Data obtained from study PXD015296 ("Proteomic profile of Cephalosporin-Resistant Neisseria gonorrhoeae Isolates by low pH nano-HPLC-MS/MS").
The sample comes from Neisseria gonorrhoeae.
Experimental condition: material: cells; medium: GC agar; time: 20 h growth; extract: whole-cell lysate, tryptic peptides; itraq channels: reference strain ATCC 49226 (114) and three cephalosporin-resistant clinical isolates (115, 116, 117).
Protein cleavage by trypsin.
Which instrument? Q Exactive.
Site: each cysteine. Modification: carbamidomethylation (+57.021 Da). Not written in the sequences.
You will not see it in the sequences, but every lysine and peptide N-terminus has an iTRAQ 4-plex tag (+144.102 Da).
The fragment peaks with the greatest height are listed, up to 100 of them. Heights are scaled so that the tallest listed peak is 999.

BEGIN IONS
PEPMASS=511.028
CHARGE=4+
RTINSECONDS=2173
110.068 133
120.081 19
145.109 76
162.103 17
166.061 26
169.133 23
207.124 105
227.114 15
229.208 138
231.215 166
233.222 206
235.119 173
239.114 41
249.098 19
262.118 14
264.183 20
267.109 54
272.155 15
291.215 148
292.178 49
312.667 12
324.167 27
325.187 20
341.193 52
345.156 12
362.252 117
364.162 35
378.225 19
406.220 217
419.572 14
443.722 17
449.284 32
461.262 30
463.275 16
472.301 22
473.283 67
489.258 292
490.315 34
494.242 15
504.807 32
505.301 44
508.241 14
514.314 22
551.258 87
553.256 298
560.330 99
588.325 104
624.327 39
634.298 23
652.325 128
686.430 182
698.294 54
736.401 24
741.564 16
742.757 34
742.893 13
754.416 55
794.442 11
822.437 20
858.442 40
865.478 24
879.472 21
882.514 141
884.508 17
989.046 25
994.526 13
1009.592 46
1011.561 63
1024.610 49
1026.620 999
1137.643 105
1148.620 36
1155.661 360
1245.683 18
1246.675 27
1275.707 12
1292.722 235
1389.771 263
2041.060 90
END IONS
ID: FNM[Oxidation]VPHEPSRPVQAK
Chance of being right: 99%
Molecular formula: C85[13C]6H145N25[15N]2O24S | Monoisotopic mass: 2040.0819 Da | Share of listed intensity explained: 70% | Bond coverage: 11 of 14 | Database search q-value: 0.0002 | Order not shown by the fragments: P8-R10, P11-V12
Labelled peaks: 120.08 F immonium | 145.11 cleaved tag | 207.12 internal PH-CO | 235.12 internal PH | 239.11 internal HE-CO | 249.10 internal HE-H2O | 264.18 a1 | 267.11 internal HE | 291.22 y1 | 292.18 b1 | 325.19 internal PVQ | 341.19 internal PSR | 362.25 y2 | 364.16 internal PHE | 378.23 a2 | 406.22 b2 | 443.72 b6++ | 472.30 y3-H2O | 473.28 y3-NH3 | 489.26 b3-CH4SO | 490.32 y3 | 504.81 y8-H2O++ | 505.30 y8-NH3++ | 508.24 b7++ | 553.26 b3 | 588.33 b4-CH4SO | 624.33 a4 | 652.33 b4 | 686.43 y5 | 822.44 b6-CH4SO | 1009.59 y8-NH3 | 1026.62 y8 | 1137.64 y9-H2O | 1155.66 y9 | 1292.72 y10 | 1389.77 y11